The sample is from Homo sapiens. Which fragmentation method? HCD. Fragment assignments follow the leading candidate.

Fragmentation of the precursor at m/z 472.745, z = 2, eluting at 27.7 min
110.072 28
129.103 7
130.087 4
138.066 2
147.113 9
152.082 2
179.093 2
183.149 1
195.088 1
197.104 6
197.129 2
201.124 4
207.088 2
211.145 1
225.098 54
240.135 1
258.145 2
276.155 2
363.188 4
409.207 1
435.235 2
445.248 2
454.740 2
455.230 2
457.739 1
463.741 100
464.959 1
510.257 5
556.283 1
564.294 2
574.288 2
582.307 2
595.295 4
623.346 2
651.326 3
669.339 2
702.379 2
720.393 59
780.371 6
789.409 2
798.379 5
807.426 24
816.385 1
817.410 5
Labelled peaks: 147.11: y1 | 276.16: y2 | 363.19: y3 | 510.26: y4 | 623.35: y5 | 720.39: y6 | 807.43: y7 | 225.10: b2 | 435.24: b4 | 582.31: b5 | 669.34: b6 | 798.38: b7 | 129.10: y1-18 | 130.09: y1-17 | 258.15: y2-18 | 702.38: y6-18 | 789.41: y7-18 | 207.09: b2-18 | 564.29: b5-18 | 651.33: b6-18 | 780.37: b7-18 | 197.10: a2 | 463.74: precursor-18^2 | 183.15: PI-28 internal | 211.15: PI internal | 445.25: SPIF internal | 574.29: PIFSE internal | 110.07: immonium H
Sequence: HSPIFSEK (almost certain)
Molecular formula: C43H65N11O13
Intensity explained: 91%
Cleavages seen: 7 of 7
Protein match: Protocadherin beta-11 (PCDHB11, Q9Y5F2)
Residues: 129-136
Neutral mass: 943.475 Da
Residues the ladder does not order: none